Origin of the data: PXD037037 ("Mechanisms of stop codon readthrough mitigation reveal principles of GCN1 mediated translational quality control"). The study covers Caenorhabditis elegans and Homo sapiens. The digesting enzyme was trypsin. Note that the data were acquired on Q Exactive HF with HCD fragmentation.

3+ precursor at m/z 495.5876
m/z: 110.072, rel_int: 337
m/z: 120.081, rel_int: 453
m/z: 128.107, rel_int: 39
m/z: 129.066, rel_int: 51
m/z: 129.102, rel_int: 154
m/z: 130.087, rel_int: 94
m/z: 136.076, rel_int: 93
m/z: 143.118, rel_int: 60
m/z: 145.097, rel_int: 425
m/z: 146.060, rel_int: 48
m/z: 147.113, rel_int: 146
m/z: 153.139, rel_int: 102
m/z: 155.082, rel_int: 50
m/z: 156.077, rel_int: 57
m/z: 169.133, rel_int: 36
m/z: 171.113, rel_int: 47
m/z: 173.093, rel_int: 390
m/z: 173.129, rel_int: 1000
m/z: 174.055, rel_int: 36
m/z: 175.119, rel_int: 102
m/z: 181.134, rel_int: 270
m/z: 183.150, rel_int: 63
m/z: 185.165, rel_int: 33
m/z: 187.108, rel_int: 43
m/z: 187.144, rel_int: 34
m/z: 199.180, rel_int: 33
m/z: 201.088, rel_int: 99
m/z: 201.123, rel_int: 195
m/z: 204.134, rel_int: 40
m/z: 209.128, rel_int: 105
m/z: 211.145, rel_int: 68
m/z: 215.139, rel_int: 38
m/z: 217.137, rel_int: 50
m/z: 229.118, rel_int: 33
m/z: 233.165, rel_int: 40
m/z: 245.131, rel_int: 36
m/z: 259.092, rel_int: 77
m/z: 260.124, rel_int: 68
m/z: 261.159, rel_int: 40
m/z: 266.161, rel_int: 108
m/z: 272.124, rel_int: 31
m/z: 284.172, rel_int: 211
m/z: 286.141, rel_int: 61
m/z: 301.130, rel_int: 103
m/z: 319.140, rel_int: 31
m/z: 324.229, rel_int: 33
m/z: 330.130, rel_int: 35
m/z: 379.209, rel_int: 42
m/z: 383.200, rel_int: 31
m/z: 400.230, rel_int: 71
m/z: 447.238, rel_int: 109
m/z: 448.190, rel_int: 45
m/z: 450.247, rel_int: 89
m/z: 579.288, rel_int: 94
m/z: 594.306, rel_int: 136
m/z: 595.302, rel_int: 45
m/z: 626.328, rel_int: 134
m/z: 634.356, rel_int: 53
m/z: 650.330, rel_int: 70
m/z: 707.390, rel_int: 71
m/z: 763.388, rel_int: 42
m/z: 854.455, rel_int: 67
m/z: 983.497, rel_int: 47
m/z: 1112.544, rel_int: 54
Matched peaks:
110.072  Imm-H
120.081  Imm-F
129.102  y1-H2O
130.087  y1-NH3
136.076  Imm-Y
145.097  int(TA-CO)
147.113  y1
155.082  int(TA-H2O)
173.093  int(TA)
173.129  a2
187.144  int(LT-CO)
201.088  int(AE)
201.123  b2
215.139  int(LT)
233.165  int(FL-CO)
259.092  int(EE)
261.159  int(FL)
266.161  y2-H2O
284.172  y2
301.130  int(YH)
330.130  int(AEE)
447.238  y3
594.306  y4
707.390  y5
854.455  y6
983.497  y7
1112.544  y8
Possible peptides:
1. SLTAEEFLFYHK, near certain
Chemical formula: C71H101N15O20 | Theoretical neutral mass: 1483.7347 Da | Precursor mass error: +4.2 ppm | Organism: Caenorhabditis elegans | Neutral mass: 1483.741 Da